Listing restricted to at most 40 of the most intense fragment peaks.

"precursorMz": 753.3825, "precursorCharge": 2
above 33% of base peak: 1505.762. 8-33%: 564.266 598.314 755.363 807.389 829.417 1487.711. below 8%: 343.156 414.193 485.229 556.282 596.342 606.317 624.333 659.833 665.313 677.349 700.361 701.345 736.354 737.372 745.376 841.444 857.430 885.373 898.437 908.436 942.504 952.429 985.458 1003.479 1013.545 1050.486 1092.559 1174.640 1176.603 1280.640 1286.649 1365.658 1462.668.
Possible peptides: {"NEVAALTAAGK[hydroxyisobutyryl]EVM[Oxidation]": "high"}
Mass error: +4.1 ppm
Matched intensity: 20%
Backbone bonds with an ion: 7 of 13
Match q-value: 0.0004
Protein match: ATP synthase F(1) complex subunit gamma, mitochondrial (Atp5f1c, Q91VR2)
Species: Mus musculus
Precursor neutral mass: 1504.750 Da
Order not shown by the fragments: N1-V3, G10-M14
Fragment ions:
343.16: b3
414.19: b4
485.23: b5
598.31: b6
665.31: y5
736.35: y6
807.39: y7
841.44: b9
908.44: y8
1092.56: y10

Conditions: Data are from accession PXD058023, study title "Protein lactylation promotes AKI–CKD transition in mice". The sample material stems from Mus musculus. The protease here was trypsin. Which instrument? timsTOF Pro. Note that fragments of known charge are reported as if singly charged.